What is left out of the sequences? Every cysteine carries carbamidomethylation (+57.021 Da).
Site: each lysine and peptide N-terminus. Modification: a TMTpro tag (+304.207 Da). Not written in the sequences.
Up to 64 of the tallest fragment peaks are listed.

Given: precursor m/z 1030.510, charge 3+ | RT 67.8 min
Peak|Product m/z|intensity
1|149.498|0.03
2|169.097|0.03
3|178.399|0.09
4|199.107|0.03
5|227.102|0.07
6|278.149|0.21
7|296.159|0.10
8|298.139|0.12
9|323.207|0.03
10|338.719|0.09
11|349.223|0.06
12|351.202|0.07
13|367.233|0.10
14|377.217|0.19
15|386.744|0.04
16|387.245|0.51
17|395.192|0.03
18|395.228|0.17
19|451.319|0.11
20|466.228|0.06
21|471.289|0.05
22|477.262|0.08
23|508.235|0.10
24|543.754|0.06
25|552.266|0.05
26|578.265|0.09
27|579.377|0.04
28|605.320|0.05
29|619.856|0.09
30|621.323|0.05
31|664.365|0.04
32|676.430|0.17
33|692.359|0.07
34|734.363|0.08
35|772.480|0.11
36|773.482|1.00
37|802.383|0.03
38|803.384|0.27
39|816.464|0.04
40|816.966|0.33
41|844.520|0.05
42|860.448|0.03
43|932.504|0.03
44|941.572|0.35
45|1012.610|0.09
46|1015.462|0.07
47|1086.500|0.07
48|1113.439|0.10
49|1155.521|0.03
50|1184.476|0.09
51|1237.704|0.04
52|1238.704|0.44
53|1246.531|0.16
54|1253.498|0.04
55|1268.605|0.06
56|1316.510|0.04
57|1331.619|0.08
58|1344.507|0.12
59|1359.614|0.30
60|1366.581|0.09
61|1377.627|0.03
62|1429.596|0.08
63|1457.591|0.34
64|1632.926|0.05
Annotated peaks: 451.319 [y1 +K], 579.377 [y2 +Q], 676.430 [y3 +P], 338.719 [y3^2+], 773.482 [y4 +P], 387.245 [y4^2+], 844.520 [y5 +A], 941.572 [y6 +P], 471.289 [y6^2+], 1012.610 [y7 +A], 1238.704 [y9 +PE], 619.856 [y9^2+], 1632.926 [y13], 816.966 [y13^2+], 477.262 [b2 +GD], 605.320 [b3 +Q], 734.363 [b4 +E], 1113.439 [b7 +S[Phospho]PD], 1184.476 [b8 +A], 1344.507 [b9 +C], 1457.591 [b10 +L], 803.384 [b5-98], 1015.462 [b7-98], 1086.500 [b8-98], 1246.531 [b9-98], 1359.614 [b10-98], 1316.510 [a9], 1429.596 [a10], 169.097 [internal AP], 199.107 [internal PT], 227.102 [internal PE], 278.149 [internal PPT-18], 296.159 [internal PPT], 298.139 [internal PEA], 395.192 [internal PEAP], 395.228 [internal PPTV], 466.228 [internal PEAPA], 621.323 [internal PPTVPE]
Top hit: GDQES[Phospho]PDACLPPTVPEAPAPPQK [0.99]
Modified residues: phosphorylation on S5
Calculated monoisotopic mass: 3088.5074 Da
Intensity explained: 79%
Cleavages seen: 15 of 22
From protein: Mediator of DNA damage checkpoint protein 1 (MDC1, Q14676)
Position in protein: 1029-1051
Measured neutral mass: 3088.508 Da
Stretches of unproven order: G1-D2, S5-D7, P11-V14, P15-E16

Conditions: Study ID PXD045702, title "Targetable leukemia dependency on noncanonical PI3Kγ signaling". The biological material was derived from Homo sapiens. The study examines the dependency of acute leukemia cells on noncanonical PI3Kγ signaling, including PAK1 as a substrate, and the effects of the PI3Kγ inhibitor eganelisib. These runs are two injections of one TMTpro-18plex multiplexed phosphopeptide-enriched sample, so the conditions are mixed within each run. Sample details: extract: phosphopeptide enrichment (Fe-NTA). Proteins were digested with trypsin. The spectra come from Orbitrap Fusion Lumos, and fragmentation was by HCD.